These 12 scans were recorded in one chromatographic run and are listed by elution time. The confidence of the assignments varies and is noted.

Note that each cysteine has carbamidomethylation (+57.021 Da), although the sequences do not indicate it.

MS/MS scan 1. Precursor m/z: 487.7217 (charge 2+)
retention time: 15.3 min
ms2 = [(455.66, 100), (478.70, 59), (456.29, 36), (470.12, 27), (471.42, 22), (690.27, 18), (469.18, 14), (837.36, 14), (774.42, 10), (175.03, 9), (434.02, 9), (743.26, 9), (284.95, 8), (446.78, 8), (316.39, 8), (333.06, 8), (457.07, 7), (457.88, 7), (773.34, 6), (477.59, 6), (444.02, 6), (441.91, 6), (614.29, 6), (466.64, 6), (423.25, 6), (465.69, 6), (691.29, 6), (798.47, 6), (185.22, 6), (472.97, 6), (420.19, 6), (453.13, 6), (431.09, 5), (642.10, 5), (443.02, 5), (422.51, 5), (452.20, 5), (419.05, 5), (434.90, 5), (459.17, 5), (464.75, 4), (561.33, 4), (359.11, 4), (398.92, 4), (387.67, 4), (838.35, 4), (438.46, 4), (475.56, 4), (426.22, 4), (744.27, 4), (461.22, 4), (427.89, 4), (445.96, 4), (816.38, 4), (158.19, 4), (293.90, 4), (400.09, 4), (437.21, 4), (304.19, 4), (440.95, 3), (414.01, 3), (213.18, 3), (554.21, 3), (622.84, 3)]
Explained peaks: y1 = 175.03, y3 = 333.06, y5 = 561.33, y6 = 690.27, y7 = 837.36, b2 = 284.95, b3 = 414.01, b5 = 642.10, precursor-H2O++ = 478.70, y6 M+1 = 691.29, y7 M+1 = 838.35
Peptide matches: {"HM(+15.99)EVEGTR": "98%"}
PTMs: oxidation on M2; From protein: Putative redox protein (HNR31_002658, A0A7V9Z8D0); Observed mass: 973.429 Da

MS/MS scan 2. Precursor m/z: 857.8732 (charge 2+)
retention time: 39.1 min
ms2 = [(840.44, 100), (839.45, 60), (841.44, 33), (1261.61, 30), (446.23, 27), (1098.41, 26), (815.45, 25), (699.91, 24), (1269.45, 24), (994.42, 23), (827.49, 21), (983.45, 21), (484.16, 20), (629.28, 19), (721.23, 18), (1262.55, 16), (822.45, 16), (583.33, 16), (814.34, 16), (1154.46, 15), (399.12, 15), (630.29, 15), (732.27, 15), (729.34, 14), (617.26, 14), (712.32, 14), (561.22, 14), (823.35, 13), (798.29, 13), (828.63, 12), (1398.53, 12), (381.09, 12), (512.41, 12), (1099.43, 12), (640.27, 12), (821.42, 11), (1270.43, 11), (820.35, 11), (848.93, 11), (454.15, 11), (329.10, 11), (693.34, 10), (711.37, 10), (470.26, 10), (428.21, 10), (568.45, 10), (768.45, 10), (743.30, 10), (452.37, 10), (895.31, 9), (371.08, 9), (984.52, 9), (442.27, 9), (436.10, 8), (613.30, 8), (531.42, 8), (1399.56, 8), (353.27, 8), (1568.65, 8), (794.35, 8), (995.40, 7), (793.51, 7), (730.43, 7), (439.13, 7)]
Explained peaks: y4 = 446.23, y5 = 561.22, y6 = 721.23, y7 = 820.35, y8 = 983.45, y9 = 1098.41, y10 = 1261.61, y12++ = 743.30, b5 = 454.15, b6 = 617.26, b7 = 732.27, b8 = 895.31, b9 = 994.42, b10 = 1154.46, b11 = 1269.45, y4-H2O = 428.21, b5-H2O = 436.10, b8-H2O++ = 439.13, y11++ or b12++ = 699.91, b12 or y11 = 1398.53, precursor-H2O++ = 848.93, y8 M+1 = 984.52, b9 M+1 = 995.40, y9 M+1 = 1099.43, y10 M+1 = 1262.55, b11 M+1 = 1270.43
Peptide matches: {"GATSHYDYVCN(+0.98)EVAK": "99%"}
PTMs: deamidation on N11; From protein: 6,7-dimethyl-8-ribityllumazine synthase (ribH, A0A7V9Z3C2); Observed mass: 1713.732 Da

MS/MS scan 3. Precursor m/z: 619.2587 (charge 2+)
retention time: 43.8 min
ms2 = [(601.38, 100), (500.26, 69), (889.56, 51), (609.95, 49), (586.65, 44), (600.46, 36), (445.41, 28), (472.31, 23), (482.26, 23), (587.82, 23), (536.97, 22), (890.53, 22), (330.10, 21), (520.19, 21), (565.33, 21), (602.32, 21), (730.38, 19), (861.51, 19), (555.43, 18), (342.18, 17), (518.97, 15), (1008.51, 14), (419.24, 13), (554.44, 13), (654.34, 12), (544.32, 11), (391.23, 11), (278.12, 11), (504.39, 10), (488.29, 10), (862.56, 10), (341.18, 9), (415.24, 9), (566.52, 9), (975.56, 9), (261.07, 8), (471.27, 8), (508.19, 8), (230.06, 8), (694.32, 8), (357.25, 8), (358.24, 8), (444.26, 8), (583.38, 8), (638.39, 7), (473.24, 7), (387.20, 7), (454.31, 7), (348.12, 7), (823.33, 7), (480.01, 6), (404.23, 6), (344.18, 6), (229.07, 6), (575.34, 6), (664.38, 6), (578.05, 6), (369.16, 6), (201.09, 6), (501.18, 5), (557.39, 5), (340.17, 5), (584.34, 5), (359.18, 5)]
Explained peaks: y4 = 415.24, y5 = 544.32, y6 = 730.38, b4 = 508.19, b5 = 694.32, b6 = 823.33, y3-H2O = 340.17, y3-NH3 = 341.18, y8 or b8 = 1008.51, precursor-H2O++ = 609.95
Peptide matches: {"NDDYWEGKPN": "75%", "another sequence or form": "25%"}
Observed mass: 1236.503 Da

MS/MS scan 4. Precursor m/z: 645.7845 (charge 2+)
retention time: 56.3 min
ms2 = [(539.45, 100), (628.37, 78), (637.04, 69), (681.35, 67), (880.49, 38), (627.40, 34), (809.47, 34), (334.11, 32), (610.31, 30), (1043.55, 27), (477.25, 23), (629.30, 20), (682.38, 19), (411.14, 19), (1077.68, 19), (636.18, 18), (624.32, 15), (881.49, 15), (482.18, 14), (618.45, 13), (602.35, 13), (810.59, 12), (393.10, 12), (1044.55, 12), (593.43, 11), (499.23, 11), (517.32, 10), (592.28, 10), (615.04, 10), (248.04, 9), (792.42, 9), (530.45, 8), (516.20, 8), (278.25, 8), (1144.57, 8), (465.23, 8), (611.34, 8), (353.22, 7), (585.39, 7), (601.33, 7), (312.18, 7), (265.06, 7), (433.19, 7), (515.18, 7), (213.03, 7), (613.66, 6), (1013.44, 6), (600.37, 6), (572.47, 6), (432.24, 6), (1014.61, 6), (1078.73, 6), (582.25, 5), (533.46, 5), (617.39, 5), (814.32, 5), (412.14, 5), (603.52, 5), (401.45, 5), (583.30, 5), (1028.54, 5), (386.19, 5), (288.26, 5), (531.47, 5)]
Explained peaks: y2 = 278.25, y4 = 477.25, y5 = 624.32, y6 = 681.35, y7 = 809.47, y8 = 880.49, y9 = 1043.55, b2 = 248.04, b3 = 411.14, b4 = 482.18, b5 = 610.31, b7 = 814.32, b9 = 1013.44, b10 = 1144.57, y7-NH3 = 792.42, b3-H2O = 393.10, b5-H2O = 592.28, a5 = 582.25, precursor-H2O++ = 637.04, b3 M+1 = 412.14, b5 M+1 = 611.34, y6 M+1 = 682.38, y7 M+1 = 810.59, y8 M+1 = 881.49, y9 M+1 = 1044.55
Peptide matches: {"CSYAQGFAQMK": "99%"}
PTMs: only the fixed ones; From protein: 6-phosphogluconate dehydrogenase, decarboxylating (HNR31_000106, A0A7W0BYS0); Observed mass: 1289.554 Da

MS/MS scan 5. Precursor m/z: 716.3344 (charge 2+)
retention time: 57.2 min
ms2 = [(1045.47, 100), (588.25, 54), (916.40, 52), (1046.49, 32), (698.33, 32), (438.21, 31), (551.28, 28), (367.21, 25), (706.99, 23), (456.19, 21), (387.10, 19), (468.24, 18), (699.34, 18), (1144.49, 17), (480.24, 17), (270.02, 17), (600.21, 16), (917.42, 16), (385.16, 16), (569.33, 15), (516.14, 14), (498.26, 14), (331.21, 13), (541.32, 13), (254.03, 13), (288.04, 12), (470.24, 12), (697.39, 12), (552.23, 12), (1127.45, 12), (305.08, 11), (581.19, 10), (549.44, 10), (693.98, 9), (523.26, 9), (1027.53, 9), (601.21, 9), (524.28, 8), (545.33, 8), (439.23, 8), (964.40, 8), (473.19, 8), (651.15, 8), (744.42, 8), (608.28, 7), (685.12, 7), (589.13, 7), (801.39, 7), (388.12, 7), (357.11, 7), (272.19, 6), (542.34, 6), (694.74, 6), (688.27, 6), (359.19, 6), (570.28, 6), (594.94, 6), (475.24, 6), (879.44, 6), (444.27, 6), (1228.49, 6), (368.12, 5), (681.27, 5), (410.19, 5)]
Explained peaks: y3 = 305.08, y4 = 468.24, y5 = 581.19, y6 = 744.42, y7 = 801.39, y8 = 916.40, y9 = 1045.47, y9++ = 523.26, y10 = 1144.49, y11++ = 608.28, b3 = 288.04, b4 = 387.10, b5 = 516.14, b7 = 688.27, b9 = 964.40, b10 = 1127.45, b11 = 1228.49, b3-H2O = 270.02, b5-H2O = 498.26, a4 = 359.19, b4 M+1 = 388.12, y8 M+1 = 917.42, y9 M+1 = 1046.49
Peptide matches: {"DTAVEN(+0.98)GYLYTGK": "99%"}
PTMs: deamidation on N6; From protein: 6-phosphogluconate dehydrogenase (HNR31_001646, A0A7V9Z6L8); Observed mass: 1430.654 Da

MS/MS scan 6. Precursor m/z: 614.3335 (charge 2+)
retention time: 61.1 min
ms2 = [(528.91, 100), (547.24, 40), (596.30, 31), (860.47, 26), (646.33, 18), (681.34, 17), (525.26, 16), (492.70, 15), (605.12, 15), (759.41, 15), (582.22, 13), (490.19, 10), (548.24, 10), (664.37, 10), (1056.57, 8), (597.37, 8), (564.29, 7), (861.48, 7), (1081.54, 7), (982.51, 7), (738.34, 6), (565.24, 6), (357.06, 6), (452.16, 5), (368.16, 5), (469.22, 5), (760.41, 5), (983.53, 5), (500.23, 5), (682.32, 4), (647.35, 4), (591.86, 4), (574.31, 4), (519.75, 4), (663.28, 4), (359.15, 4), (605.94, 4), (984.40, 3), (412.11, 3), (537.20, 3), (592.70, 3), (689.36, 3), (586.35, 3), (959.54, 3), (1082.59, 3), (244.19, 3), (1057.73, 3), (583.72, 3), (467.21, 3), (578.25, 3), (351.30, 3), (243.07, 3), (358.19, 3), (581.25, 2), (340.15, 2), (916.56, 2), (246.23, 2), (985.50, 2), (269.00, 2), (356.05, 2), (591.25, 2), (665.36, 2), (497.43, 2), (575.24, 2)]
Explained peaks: y2 = 246.23, y4 = 490.19, y5 = 547.24, y6 = 646.33, y7 = 759.41, y8 = 860.47, y9 = 959.54, y10 = 1056.57, y10++ = 528.91, b3 = 269.00, b4 = 368.16, b5 = 469.22, b6 = 582.22, b7 = 681.34, b8 = 738.34, b10 = 982.51, b11 = 1081.54, b5-NH3 = 452.16, b6-H2O = 564.29, b7-H2O = 663.28, b7-NH3 = 664.37, a4 = 340.15, precursor-H2O++ = 605.12, y5 M+1 = 548.24, y6 M+1 = 647.35, b7-NH3 M+1 = 665.36, b7 M+1 = 682.32, y7 M+1 = 760.41, y8 M+1 = 861.48, b10 M+1 = 983.53, y10 M+1 = 1057.73, b11 M+1 = 1082.59
Peptide matches: {"GNPVTLVGN(+0.98)EVK": "95%"}
PTMs: deamidation on N9; From protein: Thiol peroxidase (tpx, A0A7V9Z4D3); Observed mass: 1226.652 Da

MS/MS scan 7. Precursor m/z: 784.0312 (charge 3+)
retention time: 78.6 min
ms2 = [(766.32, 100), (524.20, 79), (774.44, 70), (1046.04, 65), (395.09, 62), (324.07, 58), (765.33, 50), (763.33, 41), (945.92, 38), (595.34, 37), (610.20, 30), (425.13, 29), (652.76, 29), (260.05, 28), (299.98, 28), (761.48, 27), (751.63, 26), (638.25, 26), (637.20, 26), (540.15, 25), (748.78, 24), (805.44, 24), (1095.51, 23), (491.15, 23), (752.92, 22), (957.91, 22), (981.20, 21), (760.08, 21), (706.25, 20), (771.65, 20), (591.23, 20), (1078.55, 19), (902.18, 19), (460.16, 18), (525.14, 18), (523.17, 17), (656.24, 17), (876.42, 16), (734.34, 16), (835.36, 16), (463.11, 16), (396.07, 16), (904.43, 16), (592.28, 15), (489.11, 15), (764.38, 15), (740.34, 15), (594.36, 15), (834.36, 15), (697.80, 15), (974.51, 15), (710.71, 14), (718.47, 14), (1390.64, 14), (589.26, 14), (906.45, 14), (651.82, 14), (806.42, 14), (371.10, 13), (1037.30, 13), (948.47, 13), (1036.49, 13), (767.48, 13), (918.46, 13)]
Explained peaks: y5 = 589.26, y6 = 718.47, y7 = 904.43, y16++ = 902.18, y17++ = 945.92, y18++ = 981.20, y20+++ = 740.34, b2 = 260.05, b4 = 460.16, b9 = 918.46, b3-H2O = 371.10
Peptide matches: {"MQEASAGKDTMTGHWEIMGLR at M+1": "65%", "another sequence or form": "35%"}
Observed mass: 2349.072 Da (M+1 peak)

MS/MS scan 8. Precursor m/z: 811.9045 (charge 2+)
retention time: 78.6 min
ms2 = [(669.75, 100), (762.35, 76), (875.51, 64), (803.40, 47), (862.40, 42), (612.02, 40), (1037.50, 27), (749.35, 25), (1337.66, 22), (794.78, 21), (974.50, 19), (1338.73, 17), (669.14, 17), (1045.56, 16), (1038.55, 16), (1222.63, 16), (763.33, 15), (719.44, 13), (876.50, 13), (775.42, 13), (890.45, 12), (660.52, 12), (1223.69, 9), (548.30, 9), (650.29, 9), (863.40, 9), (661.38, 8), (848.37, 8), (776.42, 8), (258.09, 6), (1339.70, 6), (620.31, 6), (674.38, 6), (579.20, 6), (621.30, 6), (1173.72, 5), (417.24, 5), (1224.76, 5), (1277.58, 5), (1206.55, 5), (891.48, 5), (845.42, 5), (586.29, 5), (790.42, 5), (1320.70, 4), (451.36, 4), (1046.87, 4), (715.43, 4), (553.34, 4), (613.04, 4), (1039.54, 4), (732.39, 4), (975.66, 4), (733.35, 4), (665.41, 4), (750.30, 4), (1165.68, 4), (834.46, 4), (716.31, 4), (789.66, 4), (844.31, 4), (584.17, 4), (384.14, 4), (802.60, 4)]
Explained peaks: y4 = 417.24, y5 = 548.30, y6 = 661.38, y7 = 775.42, y8 = 890.45, y9 = 1037.50, y10 = 1165.68, y11 = 1222.63, y11++ = 612.02, y12 = 1337.66, y12++ = 669.75, b5 = 586.29, b6 = 733.35, b7 = 848.37, b10 = 1206.55, b11 = 1277.58, y12-NH3 = 1320.70, y12-H2O++ = 660.52, b3-NH3 = 384.14, b6-H2O = 715.43, a2 = 258.09, y7 M+1 = 776.42, y8 M+1 = 891.48, y9 M+1 = 1038.55, y11 M+1 = 1223.69, y12 M+1 = 1338.73
Peptide matches: {"WVN(+0.98)GKFDNLMAQAK": "99%"}
PTMs: deamidation on N3; From protein: Oligopeptide transport system substrate-binding protein (HNR31_002944, A0A7V9Z8X6); Observed mass: 1621.794 Da

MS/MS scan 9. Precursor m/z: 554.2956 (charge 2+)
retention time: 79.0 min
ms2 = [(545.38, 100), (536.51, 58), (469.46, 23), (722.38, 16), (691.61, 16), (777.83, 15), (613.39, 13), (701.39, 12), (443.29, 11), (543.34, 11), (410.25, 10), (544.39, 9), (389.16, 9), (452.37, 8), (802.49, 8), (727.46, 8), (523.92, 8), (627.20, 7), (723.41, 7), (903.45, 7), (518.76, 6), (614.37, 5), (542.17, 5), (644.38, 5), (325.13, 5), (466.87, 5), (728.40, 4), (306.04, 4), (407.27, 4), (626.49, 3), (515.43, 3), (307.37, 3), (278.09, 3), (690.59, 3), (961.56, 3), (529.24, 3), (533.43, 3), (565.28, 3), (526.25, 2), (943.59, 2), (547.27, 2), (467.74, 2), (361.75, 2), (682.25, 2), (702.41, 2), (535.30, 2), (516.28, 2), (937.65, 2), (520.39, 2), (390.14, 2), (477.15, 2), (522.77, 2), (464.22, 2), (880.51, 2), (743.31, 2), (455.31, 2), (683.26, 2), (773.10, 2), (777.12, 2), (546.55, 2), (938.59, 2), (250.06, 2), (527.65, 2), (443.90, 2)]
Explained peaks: y4 = 543.34, y6 = 701.39, y7 = 802.49, y8 = 903.45, y8++ = 452.37, b4 = 407.27, b5 = 464.22, b6 = 565.28, b9 = 961.56, y8-H2O++ = 443.29, b4-H2O = 389.16, b6-H2O = 547.27, a3 = 278.09, precursor-H2O++ = 545.38, b4-H2O M+1 = 390.14, y6 M+1 = 702.41
Peptide matches: {"GFTTGTPWIK": "99%"}
PTMs: none; From protein: Oligo-1,6-glucosidase (HNR31_001185, A0A7V9Z5H0); Observed mass: 1106.577 Da

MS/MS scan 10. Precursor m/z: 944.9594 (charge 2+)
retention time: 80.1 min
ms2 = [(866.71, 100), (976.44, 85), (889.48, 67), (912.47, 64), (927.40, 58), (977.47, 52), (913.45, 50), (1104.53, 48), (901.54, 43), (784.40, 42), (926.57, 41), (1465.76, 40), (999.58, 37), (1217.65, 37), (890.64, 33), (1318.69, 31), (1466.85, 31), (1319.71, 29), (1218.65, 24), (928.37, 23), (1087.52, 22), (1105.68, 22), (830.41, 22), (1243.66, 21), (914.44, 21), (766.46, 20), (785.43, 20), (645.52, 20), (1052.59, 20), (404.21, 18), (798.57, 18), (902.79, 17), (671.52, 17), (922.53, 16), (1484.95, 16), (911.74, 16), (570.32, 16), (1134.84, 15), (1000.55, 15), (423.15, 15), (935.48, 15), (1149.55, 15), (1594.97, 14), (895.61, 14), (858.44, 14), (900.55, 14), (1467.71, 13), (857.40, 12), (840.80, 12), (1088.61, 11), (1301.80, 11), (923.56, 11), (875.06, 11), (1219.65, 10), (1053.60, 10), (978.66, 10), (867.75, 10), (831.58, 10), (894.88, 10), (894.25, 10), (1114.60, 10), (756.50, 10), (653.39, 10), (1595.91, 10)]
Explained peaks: y3 = 404.21, y8 = 889.48, y9 = 976.44, y10 = 1104.53, y11 = 1217.65, y12 = 1318.69, y13 = 1465.76, y15++ = 866.71, y16++ = 894.88, b4 = 423.15, b5 = 570.32, b7 = 784.40, b8 = 912.47, b9 = 999.58, b11 = 1243.66, y10-NH3 = 1087.52, b6-H2O = 653.39, b7-H2O = 766.46, a7 = 756.50, precursor-H2O++ = 935.48, b7 M+1 = 785.43, y8 M+1 = 890.64, y9 M+1 = 977.47, b9 M+1 = 1000.55, y10-NH3 M+1 = 1088.61, y10 M+1 = 1105.68, y11 M+1 = 1218.65, y12 M+1 = 1319.71, y13 M+1 = 1466.85
Peptide matches: {"VGHEFTLQSPFGPSPCK at M+1": "99%"}
PTMs: only the fixed ones; From protein: Uncharacterized protein YndB with AHSA1/START domain (HNR31_002327, A0A7V9Z7L9); Observed mass: 1887.904 Da (M+1 peak)

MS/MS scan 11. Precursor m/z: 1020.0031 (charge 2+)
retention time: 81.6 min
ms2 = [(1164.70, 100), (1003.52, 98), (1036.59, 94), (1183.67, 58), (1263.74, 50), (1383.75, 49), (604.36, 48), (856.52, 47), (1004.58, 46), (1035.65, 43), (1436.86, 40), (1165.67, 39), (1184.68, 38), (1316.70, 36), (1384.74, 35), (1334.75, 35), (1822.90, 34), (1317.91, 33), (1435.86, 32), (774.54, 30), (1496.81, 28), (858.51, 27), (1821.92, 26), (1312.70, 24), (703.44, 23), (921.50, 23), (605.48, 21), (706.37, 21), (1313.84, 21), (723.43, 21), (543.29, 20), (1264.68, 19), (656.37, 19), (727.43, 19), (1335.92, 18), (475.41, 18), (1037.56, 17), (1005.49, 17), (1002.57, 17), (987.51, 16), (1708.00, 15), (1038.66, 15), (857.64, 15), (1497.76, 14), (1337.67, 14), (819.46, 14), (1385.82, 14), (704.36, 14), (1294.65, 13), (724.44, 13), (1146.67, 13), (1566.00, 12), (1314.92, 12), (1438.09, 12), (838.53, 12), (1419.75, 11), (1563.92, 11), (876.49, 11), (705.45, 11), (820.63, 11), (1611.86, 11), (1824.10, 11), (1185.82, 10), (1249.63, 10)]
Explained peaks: y6 = 723.43, y9 = 1036.59, y10 = 1183.67, y11 = 1312.70, y12 = 1383.75, y13 = 1496.81, y14 = 1611.86, b5 = 543.29, b6 = 656.37, b7 = 727.43, b8 = 856.52, b9 = 1003.52, b12 = 1316.70, b16 = 1821.92, y6-NH3 = 706.37, y8-H2O = 921.50, y11-H2O = 1294.65, b8-H2O or y7 = 838.53, b8 M+1 = 857.64, b9 M+1 = 1004.58, y9 M+1 = 1037.56, y10 M+1 = 1184.68, y11 M+1 = 1313.84, y12 M+1 = 1384.74, y13 M+1 = 1497.76, b16 M+1 = 1822.90
Peptide matches: {"KGEIDIAEFPTDQYVN(+0.98)AK": "80%", "KGEIDIAEFPTDQ(+0.98)YVNAK": "10%"}
From protein: Peptide/nickel transport system substrate-binding protein (HNR31_003217, A0A7W0C114); Observed mass: 2037.992 Da

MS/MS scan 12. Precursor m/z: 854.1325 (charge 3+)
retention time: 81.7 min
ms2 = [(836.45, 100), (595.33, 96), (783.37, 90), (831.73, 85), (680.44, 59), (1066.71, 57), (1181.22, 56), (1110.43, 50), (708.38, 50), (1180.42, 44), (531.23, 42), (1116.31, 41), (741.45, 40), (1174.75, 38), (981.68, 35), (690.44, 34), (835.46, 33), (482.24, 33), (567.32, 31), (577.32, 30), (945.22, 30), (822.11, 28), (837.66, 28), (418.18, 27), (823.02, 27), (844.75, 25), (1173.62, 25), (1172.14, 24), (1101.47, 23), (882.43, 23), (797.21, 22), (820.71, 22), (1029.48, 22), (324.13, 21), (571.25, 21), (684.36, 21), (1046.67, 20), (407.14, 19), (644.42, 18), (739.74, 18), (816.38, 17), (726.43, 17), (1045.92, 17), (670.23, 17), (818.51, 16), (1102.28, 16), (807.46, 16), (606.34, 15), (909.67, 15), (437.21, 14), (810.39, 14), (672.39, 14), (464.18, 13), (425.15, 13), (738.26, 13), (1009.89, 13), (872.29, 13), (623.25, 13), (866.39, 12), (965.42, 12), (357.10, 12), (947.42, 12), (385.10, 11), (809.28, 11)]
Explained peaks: y5 = 571.25, y6 = 684.36, y10 = 1173.62, y14++ = 807.46, y15++ = 872.29, y18++ = 1046.67, y19++ = 1110.43, y20++ = 1174.75, b7 = 818.51, b8 = 947.42, b14++ = 831.73, b15++ = 882.43, y4-H2O = 482.24, b3-NH3 = 324.13
Peptide matches: {"LVKQEGYELVN(+0.98)IDCTIIAQKPK": "75%", "LVKQEGYELVNIDCTIIAQKPK at M+1": "15%"}
From protein: 2-C-methyl-D-erythritol 2,4-cyclodiphosphate synthase (ispF, A0A7W0BZH1); Observed mass: 2559.376 Da

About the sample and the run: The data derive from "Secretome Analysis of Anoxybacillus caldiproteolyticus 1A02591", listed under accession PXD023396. Source species: Thermaerobacillus caldiproteolyticus. Sample conditions: strain: 1A02591; material: culture supernatant (secretome); medium: casein medium (0.3% casein, 0.2% yeast extract, artificial seawater, pH 7.5); time: 12 h growth at 55°C; extract: TCA/acetone precipitated proteins, trypsin digest; genome: JAEILW000000000. The protease here was trypsin. Tandem mass spectra were obtained on LTQ Orbitrap Elite by means of CID fragmentation. Expect fragment mass errors of up to 0.5 m/z.